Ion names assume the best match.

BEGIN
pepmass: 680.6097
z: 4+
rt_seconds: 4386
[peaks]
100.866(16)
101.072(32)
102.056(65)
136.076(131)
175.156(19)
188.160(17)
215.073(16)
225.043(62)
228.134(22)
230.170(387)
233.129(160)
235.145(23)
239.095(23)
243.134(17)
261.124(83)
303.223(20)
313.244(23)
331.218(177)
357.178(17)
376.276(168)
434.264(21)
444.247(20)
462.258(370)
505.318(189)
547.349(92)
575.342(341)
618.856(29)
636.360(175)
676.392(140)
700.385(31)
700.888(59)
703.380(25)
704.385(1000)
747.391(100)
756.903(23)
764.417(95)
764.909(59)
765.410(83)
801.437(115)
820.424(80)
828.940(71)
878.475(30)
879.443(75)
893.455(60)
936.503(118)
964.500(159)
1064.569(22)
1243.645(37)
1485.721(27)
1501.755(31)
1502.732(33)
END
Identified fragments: {"101.072": "imm. Q", "102.056": "imm. E", "136.076": "imm. Y", "228.134": "internal-VQ", "230.170": "intact tag", "233.129": "internal-PY-CO", "243.134": "internal-LE", "261.124": "internal-PY", "303.223": "a1", "331.218": "b1", "357.178": "internal-VQE", "376.276": "y1", "434.264": "a2", "444.247": "b2-H2O", "462.258": "b2", "505.318": "y2", "547.349": "a3", "575.342": "b3", "618.856": "y6 2+", "636.360": "y3", "676.392": "a4", "700.385": "y7 2+", "704.385": "b4", "747.391": "y4-NH3", "764.417": "y4", "764.909": "y8 2+", "765.410": "y8 2+ isotope", "801.437": "b5", "820.424": "y9-NH3 2+", "828.940": "y9 2+", "878.475": "y10 2+", "879.443": "y5", "936.503": "a6", "964.500": "b6"}
Likeliest peptide: (tmt)-TMLEPYVQEYK(tmt)DQMEK(tmt)
Match confidence: 0.99
Molecular formula: C113[13C]12H198N23[15N]3O36S2
Error: -4.4 ppm
Intensity explained: 90%
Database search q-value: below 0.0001
Organism: Danio rerio
Residues whose order the peaks leave open: none

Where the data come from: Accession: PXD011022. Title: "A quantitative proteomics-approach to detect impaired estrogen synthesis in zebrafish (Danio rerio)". The sample under study is from Danio rerio. The digest was prepared with trypsin. Spectrometer: Q Exactive.